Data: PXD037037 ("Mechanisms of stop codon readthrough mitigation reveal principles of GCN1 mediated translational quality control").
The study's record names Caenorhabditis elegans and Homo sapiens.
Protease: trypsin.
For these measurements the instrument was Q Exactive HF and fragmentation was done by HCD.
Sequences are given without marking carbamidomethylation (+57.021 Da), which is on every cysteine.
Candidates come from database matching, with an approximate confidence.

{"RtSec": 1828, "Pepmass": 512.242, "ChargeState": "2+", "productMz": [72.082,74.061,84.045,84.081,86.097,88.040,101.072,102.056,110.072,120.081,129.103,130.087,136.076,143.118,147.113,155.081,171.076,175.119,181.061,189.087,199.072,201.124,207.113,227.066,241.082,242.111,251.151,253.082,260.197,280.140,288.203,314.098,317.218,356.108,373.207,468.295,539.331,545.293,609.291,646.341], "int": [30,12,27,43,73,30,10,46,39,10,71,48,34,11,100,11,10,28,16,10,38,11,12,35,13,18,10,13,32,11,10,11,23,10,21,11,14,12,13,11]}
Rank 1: [Gln->pyro-Glu]-QDEEAAHIK
Conf.: 0.99
Not ruled out: -
Modifications: cyclisation to pyroglutamate on the N-terminus; Formula: C43H66N12O17; Matched intensity: 66%; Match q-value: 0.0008; From protein: Endoplasmic reticulum-Golgi intermediate compartment protein 2 (ergi-2, G5EEW1); Protein positions: 173-181; Order taken from the database: Q1-D2, A6-H7
Fragment matches:
84.045  a1+
84.081  imm. K-NH3
86.097  imm. L/I
88.040  imm. D
101.072  imm. Q
102.056  imm. E
110.072  imm. H
129.103  y1-H2O+
130.087  y1-NH3+
147.113  y1+
199.072  a2+
227.066  b2+
251.151  internal HI
260.197  y2+
280.140  internal AAH
356.108  b3+
468.295  y4+
539.331  y5+